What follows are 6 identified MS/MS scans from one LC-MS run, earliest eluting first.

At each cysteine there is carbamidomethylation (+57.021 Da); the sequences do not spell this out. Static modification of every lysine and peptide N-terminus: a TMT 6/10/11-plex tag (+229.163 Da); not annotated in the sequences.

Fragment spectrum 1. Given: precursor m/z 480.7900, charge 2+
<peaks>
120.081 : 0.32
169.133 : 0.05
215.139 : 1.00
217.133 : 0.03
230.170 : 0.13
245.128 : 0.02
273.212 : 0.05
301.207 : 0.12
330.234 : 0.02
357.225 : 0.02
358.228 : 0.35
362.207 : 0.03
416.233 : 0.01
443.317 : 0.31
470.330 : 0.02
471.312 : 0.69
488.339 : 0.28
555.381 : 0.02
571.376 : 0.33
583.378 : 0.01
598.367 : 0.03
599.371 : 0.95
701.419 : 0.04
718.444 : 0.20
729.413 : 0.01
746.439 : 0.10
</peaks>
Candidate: AGLQFPV
Certainty: fairly confident, 95%
Precursor error: +1.2 ppm
Peak identities: {"imm(F)": 120.08, "y2": 215.14, "internal-FP-CO": 217.13, "tag ion": 230.17, "internal-FP": 245.13, "a1": 273.21, "b1": 301.21, "a2": 330.23, "b2": 358.23, "y3": 362.21, "a3": 443.32, "b3": 471.31, "a4": 571.38, "b4": 599.37, "a5": 718.44, "b5-NH3": 729.41, "b5": 746.44}

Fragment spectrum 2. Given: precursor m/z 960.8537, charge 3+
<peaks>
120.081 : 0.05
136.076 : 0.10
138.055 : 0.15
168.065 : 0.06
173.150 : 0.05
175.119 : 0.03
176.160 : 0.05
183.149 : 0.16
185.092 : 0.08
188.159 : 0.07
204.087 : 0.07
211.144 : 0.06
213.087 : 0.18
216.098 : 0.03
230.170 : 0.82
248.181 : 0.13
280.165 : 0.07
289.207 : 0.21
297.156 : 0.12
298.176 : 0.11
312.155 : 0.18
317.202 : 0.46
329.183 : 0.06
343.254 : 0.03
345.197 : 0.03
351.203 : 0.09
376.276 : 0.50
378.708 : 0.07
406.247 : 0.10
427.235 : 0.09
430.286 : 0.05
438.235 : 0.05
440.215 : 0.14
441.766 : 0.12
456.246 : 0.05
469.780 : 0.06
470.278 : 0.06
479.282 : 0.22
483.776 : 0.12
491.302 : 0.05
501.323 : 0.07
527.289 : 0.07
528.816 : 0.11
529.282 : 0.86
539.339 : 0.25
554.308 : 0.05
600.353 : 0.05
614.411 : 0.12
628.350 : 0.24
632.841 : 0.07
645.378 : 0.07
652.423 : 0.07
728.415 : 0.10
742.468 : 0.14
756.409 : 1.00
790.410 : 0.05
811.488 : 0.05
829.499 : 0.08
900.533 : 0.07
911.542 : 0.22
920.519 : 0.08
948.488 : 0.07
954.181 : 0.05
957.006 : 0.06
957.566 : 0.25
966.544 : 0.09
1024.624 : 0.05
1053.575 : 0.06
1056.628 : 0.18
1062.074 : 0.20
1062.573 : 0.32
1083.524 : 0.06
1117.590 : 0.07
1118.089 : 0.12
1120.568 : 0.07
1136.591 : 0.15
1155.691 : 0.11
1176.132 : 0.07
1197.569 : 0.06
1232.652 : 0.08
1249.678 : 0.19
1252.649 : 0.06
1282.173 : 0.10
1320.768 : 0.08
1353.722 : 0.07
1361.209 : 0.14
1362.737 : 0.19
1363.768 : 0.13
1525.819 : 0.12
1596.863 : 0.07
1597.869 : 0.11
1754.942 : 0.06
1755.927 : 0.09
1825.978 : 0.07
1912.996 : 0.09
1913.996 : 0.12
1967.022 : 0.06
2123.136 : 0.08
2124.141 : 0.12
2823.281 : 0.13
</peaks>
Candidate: SPDVQPISASAAYILSEICRDK at M+2
Certainty: confident, 99%
Peak identities: {"imm(Y)": 136.08, "internal-PI-CO": 183.15, "internal-PD-CO": 185.09, "internal-PI": 211.14, "internal-PD": 213.09, "tag ion": 230.17, "internal-PIS-H2O": 280.17, "a1": 289.21, "internal-PIS": 298.18, "internal-PDV": 312.16, "b1": 317.20, "y1": 376.28, "internal-PDVQ": 440.22, "internal-PISAS": 456.25, "y2": 491.30, "b3": 529.28, "a4": 600.35, "b4": 628.35, "a5": 728.42, "b5": 756.41, "y4-NH3": 790.41, "y5": 920.52, "y15-NH3++": 948.49, "precursor-H2O+++": 954.18, "y15++": 957.01, "b7": 966.54, "b8": 1053.58, "y17++": 1062.07, "y17++ isotope": 1062.57, "y18-NH3++": 1117.59, "y18-NH3++ isotope": 1118.09, "y7": 1136.59, "y8-NH3": 1232.65, "y8": 1249.68, "b12": 1353.72, "y10": 1525.82, "y11": 1596.86, "y11 isotope": 1597.87, "y13": 1754.94, "y14": 1825.98, "y15": 1913.00, "y15 isotope": 1914.00, "y17": 2123.14, "y17 isotope": 2124.14}

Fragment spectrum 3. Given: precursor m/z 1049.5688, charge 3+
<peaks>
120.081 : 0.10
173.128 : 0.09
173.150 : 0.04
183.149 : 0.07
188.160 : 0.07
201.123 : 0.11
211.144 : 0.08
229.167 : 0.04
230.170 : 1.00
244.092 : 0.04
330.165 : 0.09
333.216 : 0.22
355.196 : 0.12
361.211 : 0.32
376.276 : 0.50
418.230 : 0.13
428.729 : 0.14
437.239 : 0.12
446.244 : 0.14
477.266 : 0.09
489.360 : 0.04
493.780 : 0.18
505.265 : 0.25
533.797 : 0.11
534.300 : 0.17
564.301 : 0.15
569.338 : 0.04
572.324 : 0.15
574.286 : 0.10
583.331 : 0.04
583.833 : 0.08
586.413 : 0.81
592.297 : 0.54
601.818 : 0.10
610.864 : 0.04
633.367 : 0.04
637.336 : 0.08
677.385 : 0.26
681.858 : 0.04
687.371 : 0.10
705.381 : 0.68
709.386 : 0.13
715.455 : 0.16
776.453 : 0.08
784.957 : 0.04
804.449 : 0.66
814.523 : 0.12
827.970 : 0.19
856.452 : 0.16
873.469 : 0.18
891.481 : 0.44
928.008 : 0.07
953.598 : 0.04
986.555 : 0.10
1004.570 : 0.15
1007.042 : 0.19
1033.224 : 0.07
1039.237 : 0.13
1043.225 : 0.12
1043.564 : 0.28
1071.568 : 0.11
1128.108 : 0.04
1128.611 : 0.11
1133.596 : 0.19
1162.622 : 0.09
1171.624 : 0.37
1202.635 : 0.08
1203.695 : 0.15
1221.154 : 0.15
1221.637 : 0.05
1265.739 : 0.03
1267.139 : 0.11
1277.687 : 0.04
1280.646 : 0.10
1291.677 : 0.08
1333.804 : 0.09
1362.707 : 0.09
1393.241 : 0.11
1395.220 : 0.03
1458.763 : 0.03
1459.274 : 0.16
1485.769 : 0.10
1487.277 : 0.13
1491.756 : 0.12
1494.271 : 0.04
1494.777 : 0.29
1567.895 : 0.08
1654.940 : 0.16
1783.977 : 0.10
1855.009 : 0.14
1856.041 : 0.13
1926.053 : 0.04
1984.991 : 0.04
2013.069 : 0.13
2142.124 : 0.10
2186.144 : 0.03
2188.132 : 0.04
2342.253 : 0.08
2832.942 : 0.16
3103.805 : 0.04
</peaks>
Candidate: MGSSLVSIESAAESSFLSYRVEPLK at M+1
Certainty: confident, 99%
Peak identities: {"imm(F)": 120.08, "internal-SL-CO": 173.13, "internal-PL-CO": 183.15, "internal-SL": 201.12, "internal-PL": 211.14, "tag ion": 230.17, "internal-SIE": 330.17, "a1": 333.22, "b1": 361.21, "y1": 376.28, "b2": 418.23, "a3": 477.27, "y2": 489.36, "b3": 505.27, "a4": 564.30, "b4-H2O": 574.29, "y3": 586.41, "b4": 592.30, "y8++": 610.86, "a5": 677.39, "b5-H2O": 687.37, "b5": 705.38, "y4": 715.46, "a6": 776.45, "b6": 804.45, "y5": 814.52, "y12++": 827.97, "b7-H2O": 873.47, "b7": 891.48, "y14++": 928.01, "y6-NH3": 953.60, "b8-H2O": 986.56, "b8": 1004.57, "y16++": 1007.04, "precursor-H2O+++": 1043.23, "precursor-NH3+++": 1043.56, "y17++": 1071.57, "y18++": 1128.11, "y18++ isotope": 1128.61, "b9": 1133.60, "y19-H2O++": 1162.62, "y19++": 1171.62, "b10-H2O": 1202.64, "y8-NH3": 1203.70, "y20++": 1221.15, "b22++": 1280.65, "b11": 1291.68, "y9": 1333.80, "b12": 1362.71, "y24++": 1393.24, "b13": 1491.76, "y11": 1567.90, "y12": 1654.94, "y13": 1783.98, "y14": 1855.01, "y15": 1926.05, "y16": 2013.07, "y17": 2142.12, "y19": 2342.25}

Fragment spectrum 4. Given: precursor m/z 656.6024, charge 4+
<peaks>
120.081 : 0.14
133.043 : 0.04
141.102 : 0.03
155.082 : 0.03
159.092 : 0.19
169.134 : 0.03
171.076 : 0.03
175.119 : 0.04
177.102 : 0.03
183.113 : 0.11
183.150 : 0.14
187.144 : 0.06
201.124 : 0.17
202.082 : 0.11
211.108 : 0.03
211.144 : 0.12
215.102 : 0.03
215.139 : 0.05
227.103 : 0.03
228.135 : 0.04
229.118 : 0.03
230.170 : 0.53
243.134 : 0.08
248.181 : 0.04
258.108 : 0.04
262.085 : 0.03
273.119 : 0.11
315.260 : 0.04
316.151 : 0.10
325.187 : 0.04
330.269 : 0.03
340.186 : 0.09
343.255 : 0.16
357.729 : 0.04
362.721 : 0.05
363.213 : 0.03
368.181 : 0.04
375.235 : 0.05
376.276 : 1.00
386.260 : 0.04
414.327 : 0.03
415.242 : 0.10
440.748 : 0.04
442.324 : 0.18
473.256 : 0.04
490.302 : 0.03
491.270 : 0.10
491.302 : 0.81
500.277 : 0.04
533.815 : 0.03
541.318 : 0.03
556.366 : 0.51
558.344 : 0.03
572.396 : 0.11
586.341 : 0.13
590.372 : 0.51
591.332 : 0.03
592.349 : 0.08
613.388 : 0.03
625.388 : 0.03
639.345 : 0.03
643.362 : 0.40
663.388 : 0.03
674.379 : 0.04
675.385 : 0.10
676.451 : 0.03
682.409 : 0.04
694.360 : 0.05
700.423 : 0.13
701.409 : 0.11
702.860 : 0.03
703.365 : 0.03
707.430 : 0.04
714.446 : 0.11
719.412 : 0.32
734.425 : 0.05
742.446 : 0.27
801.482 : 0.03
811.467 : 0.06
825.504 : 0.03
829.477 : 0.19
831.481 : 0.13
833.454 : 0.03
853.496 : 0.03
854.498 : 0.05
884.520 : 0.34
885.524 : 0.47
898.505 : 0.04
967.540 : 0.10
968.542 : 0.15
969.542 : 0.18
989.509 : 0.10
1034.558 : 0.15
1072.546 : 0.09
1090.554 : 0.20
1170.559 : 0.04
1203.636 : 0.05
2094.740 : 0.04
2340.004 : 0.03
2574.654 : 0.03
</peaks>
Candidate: LVNWSCTLNSAISDIEVDK at M+1
Certainty: confident, 99%
Peak identities: {"imm(C(cam))": 133.04, "imm(W)": 159.09, "internal-IS-H2O": 183.11, "internal-TL-CO": 187.14, "internal-IS": 201.12, "internal-NS": 202.08, "internal-VD": 215.10, "internal-TL": 215.14, "internal-LN": 228.14, "internal-DI": 229.12, "tag ion": 230.17, "internal-IE": 243.13, "internal-CT": 262.09, "internal-NSA": 273.12, "a1": 315.26, "internal-ISD": 316.15, "b1": 343.26, "y1": 376.28, "a2": 414.33, "b2": 442.32, "y2": 491.30, "b3": 556.37, "y3": 590.37, "y4-H2O": 701.41, "a4": 714.45, "y4": 719.41, "b4": 742.45, "a5": 801.48, "b5-H2O": 811.47, "b5": 829.48, "b6": 989.51, "y7": 1034.56, "b7-H2O": 1072.55, "b7": 1090.55, "b8": 1203.64}

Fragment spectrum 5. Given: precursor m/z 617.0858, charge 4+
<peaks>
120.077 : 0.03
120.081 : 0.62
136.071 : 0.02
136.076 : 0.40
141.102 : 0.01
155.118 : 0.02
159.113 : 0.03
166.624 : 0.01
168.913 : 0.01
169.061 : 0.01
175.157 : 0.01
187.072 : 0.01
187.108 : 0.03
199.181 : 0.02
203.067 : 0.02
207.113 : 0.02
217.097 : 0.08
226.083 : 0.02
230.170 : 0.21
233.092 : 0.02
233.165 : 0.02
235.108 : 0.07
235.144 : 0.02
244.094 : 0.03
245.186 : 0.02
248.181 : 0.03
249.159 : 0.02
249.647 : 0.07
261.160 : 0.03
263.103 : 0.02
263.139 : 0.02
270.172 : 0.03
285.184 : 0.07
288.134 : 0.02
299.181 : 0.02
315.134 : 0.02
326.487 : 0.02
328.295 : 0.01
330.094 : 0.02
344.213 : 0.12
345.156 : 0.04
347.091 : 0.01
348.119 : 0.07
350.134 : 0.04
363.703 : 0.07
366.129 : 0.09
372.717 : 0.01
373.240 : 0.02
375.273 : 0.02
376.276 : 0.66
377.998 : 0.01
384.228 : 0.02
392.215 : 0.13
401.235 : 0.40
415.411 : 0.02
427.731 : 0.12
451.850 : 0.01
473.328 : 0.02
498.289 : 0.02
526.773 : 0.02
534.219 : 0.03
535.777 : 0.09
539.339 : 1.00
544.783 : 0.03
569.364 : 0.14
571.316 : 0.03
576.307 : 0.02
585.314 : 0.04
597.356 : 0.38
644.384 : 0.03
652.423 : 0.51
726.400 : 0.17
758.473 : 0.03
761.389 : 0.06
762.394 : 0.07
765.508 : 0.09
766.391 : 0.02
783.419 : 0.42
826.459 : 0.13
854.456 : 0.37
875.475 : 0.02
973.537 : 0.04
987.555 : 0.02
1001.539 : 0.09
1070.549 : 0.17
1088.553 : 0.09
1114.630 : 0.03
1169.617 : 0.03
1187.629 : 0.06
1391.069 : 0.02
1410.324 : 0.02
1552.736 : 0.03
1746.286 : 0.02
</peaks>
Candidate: NGPVEGAFSVYSDFLLYK at M+1
Certainty: confident, 99%
Peak identities: {"imm(F)": 120.08, "imm(Y)": 136.08, "internal-SV-CO": 159.11, "internal-EG-H2O": 169.06, "internal-EG": 187.07, "internal-SV": 187.11, "internal-SD": 203.07, "internal-FS-CO": 207.11, "internal-FS-H2O": 217.10, "tag ion": 230.17, "internal-FL-CO": 233.17, "internal-FS": 235.11, "internal-VY-CO": 235.14, "internal-FL": 261.16, "internal-DF": 263.10, "internal-VY": 263.14, "y2++": 270.17, "b1": 344.21, "internal-YSD-H2O": 348.12, "internal-SDF": 350.13, "internal-YSD": 366.13, "a2": 373.24, "y1": 376.28, "b2": 401.24, "b3": 498.29, "y2": 539.34, "a4": 569.36, "b4": 597.36, "y3": 652.42, "b5": 726.40, "y4": 765.51, "b6-NH3": 766.39, "b6": 783.42, "a7": 826.46, "b7": 854.46, "b9-H2O": 1070.55, "b9": 1088.55, "y7": 1114.63, "b10-H2O": 1169.62, "b10": 1187.63, "b13": 1552.74}

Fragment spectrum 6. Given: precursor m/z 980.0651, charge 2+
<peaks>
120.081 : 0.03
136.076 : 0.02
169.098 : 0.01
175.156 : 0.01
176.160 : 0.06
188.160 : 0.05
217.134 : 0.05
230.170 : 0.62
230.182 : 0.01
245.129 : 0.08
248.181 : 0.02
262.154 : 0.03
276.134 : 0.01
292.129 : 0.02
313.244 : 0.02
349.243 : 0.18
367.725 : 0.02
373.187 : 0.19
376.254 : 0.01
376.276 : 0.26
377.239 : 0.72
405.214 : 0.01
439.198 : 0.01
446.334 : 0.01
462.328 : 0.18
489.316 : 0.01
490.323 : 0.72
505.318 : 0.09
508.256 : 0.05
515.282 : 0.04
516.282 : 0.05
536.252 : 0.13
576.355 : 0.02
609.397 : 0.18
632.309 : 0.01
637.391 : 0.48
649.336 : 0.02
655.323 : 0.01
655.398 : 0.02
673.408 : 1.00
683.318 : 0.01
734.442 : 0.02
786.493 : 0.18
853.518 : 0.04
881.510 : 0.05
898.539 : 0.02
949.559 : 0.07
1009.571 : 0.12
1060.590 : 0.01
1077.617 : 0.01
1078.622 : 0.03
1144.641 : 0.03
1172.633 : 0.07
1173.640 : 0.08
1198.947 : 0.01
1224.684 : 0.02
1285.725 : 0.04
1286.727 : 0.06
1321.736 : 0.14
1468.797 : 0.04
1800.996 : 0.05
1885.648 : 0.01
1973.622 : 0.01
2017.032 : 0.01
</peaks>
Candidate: FLFPFQYLPAEK at M+1
Certainty: confident, 99%
Peak identities: {"imm(F)": 120.08, "imm(Y)": 136.08, "internal-PA": 169.10, "internal-FP-CO": 217.13, "tag ion": 230.17, "internal-FP": 245.13, "internal-FQ": 276.13, "internal-QY": 292.13, "a1": 349.24, "internal-PFQ": 373.19, "y1": 376.28, "b1": 377.24, "internal-QYL": 405.21, "internal-FQY": 439.20, "a2": 462.33, "b2": 490.32, "y2": 505.32, "internal-PFQY": 536.25, "y3": 576.36, "a3": 609.40, "b3": 637.39, "internal-PFQYL": 649.34, "y4-H2O": 655.40, "y4": 673.41, "b4": 734.44, "y5": 786.49, "a5": 853.52, "b5": 881.51, "y6": 949.56, "b6": 1009.57, "y7-NH3": 1060.59, "y7": 1077.62, "y7 isotope": 1078.62, "a7": 1144.64, "b7": 1172.63, "b7 isotope": 1173.64, "y8": 1224.68, "b8": 1285.73, "b8 isotope": 1286.73, "y9": 1321.74, "y10": 1468.80}

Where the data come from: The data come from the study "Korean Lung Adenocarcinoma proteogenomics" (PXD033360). Sample species: Homo sapiens. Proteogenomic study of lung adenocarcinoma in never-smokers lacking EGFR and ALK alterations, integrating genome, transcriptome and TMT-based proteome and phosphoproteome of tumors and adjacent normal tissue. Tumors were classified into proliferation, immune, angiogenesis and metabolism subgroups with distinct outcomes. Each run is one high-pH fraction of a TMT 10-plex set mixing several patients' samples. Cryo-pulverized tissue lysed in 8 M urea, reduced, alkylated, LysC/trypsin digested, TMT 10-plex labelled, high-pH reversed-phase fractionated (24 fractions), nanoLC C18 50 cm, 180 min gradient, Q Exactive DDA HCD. The sample: material: lung tissue; clinical group: never-smoker lung adenocarcinoma without EGFR or ALK alteration; extract: tryptic peptides, high-pH reversed-phase fraction, global proteome; fraction: 9. The enzyme used for digestion was trypsin. Peptides were fragmented with HCD and the spectra were recorded on Q Exactive.